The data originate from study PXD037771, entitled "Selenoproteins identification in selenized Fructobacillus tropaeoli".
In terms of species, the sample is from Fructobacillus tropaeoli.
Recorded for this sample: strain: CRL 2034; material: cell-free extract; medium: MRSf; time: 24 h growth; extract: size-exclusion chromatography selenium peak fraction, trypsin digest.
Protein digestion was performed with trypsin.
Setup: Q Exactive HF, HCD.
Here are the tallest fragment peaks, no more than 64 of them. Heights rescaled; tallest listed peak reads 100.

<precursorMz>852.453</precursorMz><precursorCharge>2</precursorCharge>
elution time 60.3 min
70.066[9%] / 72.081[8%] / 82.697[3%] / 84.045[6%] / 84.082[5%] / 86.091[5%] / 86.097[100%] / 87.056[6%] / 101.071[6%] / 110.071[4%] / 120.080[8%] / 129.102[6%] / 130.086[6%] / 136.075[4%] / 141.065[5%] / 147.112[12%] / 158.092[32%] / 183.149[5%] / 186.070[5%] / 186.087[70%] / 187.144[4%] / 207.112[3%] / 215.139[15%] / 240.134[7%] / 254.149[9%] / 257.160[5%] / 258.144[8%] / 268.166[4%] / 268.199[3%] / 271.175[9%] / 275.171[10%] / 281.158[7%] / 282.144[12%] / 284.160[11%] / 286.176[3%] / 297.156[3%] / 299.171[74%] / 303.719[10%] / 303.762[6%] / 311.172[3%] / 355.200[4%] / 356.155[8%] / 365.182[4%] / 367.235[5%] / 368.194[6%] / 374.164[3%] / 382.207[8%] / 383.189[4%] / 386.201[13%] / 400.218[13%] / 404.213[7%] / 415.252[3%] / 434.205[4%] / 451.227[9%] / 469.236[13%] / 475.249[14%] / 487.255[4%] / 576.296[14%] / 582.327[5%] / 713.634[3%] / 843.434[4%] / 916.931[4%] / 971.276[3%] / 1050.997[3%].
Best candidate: NAITSLGGFGPITAEQK
Confidence: 99%
Modifications: none; Chemical formula: C75H122N20O25; Calculated monoisotopic mass: 1702.8890 Da; Source protein: DUF1542 domain-containing protein (FTRO_0010680, A0A3F3GW66); Observed mass: 1702.891 Da; Order not shown by the fragments: N1-A2, L6-I12
Peak labels:
70.066  imm(P)
84.045  imm(E-H2O)
84.082  imm(K-NH3)
86.097  imm(L/I)
87.056  a1
101.071  imm(Q)
120.080  imm(F)
129.102  y1-H2O
130.086  y1-NH3
147.112  y1
158.092  a2
186.087  b2
187.144  internal IT-CO
215.139  internal IT
257.160  y2-H2O
258.144  y2-NH3
268.166  internal GPI
271.175  a3
275.171  y2
281.158  b3-H2O
282.144  b3-NH3
286.176  internal AIT
299.171  b3
382.207  b4-H2O
383.189  b4-NH3
386.201  y3-H2O
400.218  b4
404.213  y3
415.252  internal ITSL
469.236  b5-H2O
475.249  y4
487.255  b5
576.296  y5
582.327  b6-H2O